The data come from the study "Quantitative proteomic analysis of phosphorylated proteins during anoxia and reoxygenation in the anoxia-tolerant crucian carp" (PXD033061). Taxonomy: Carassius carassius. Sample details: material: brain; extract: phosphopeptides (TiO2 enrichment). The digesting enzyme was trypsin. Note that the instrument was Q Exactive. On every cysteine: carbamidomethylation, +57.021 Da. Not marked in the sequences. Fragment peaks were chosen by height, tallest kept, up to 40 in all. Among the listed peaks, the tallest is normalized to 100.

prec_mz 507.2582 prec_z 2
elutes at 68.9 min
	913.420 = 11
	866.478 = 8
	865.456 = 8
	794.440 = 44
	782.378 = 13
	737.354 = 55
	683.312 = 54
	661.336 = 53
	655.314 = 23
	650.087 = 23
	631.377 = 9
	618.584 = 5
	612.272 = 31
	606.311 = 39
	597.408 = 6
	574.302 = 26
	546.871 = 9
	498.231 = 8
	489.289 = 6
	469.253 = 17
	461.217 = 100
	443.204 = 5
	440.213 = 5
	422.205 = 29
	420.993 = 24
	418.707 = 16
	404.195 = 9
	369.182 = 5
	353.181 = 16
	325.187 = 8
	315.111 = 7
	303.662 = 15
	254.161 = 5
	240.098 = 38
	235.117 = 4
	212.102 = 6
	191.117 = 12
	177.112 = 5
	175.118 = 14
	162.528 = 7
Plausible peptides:
* (-17.03)-QQLSIGPCK (0.99)
Modified residues: cyclisation to pyroglutamate on the N-terminus
Theoretical neutral mass: 1012.5012 Da
Precursor error: +0.7 ppm
Intensity explained: 39%
Cleavages seen: 5 of 8
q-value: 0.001
Precursor neutral mass: 1012.502 Da
Matched peaks:
	913.420 = 11 <?>
	866.478 = 8 <?>
	865.456 = 8 <?>
	794.440 = 44 <?>
	782.378 = 13 <?>
	737.354 = 55 <?>
	683.312 = 54 <?>
	661.336 = 53 <y6>
	655.314 = 23 <?>
	650.087 = 23 <?>
	631.377 = 9 <?>
	618.584 = 5 <?>
	612.272 = 31 <?>
	606.311 = 39 <?>
	597.408 = 6 <?>
	574.302 = 26 <y5>
	546.871 = 9 <?>
	498.231 = 8 <?>
	489.289 = 6 <?>
	469.253 = 17 <?>
	461.217 = 100 <y4>
	443.204 = 5 <y4-18>
	440.213 = 5 <b4>
	422.205 = 29 <b4-18>
	420.993 = 24 <?>
	418.707 = 16 <?>
	404.195 = 9 <y3>
	369.182 = 5 <?>
	353.181 = 16 <b3>
	325.187 = 8 <a3>
	315.111 = 7 <int(GPC)>
	303.662 = 15 <?>
	254.161 = 5 <?>
	240.098 = 38 <b2>
	235.117 = 4 <?>
	212.102 = 6 <a2>
	191.117 = 12 <?>
	177.112 = 5 <?>
	175.118 = 14 <?>
	162.528 = 7 <?>